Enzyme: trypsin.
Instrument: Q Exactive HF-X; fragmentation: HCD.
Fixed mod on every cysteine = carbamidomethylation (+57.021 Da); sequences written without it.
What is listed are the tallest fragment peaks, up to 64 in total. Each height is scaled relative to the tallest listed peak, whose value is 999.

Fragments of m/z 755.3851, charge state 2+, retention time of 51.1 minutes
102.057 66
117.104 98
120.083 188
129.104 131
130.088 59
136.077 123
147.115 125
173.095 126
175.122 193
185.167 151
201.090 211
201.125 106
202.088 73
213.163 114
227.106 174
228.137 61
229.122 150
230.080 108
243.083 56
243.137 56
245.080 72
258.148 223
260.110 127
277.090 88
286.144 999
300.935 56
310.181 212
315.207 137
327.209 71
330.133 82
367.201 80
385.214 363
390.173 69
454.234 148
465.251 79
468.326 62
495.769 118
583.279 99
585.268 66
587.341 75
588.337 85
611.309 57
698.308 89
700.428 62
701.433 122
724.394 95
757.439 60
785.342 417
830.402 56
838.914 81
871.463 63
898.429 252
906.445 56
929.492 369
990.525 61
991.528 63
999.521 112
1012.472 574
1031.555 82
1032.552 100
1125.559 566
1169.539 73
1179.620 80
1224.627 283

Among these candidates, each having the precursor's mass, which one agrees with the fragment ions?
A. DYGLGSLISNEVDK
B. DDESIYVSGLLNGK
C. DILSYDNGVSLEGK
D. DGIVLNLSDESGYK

D

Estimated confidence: 0.99
Assignments: 147.12 y(1)+ +K, 310.18 y(2)+ +Y, 367.20 y(3)+ +G, 454.23 y(4)+ +S, 583.28 y(5)+ +E, 698.31 y(6)+ +D, 785.34 y(7)+ +S, 898.43 y(8)+ +L, 1012.47 y(9)+ +N, 1125.56 y(10)+ +L, 1224.63 y(11)+ +V, 286.14 b(3)+ +DGI, 385.21 b(4)+ +V, 129.10 y(1)-H2O+, 130.09 y(1)-NH3+, 258.15 a(3)+, 185.17 IV-CO internal, 201.13 LS internal, 213.16 IV internal, 228.14 LN internal, 245.08 DE internal, 327.21 VLN internal, 102.06 Imm-E, 136.08 Imm-Y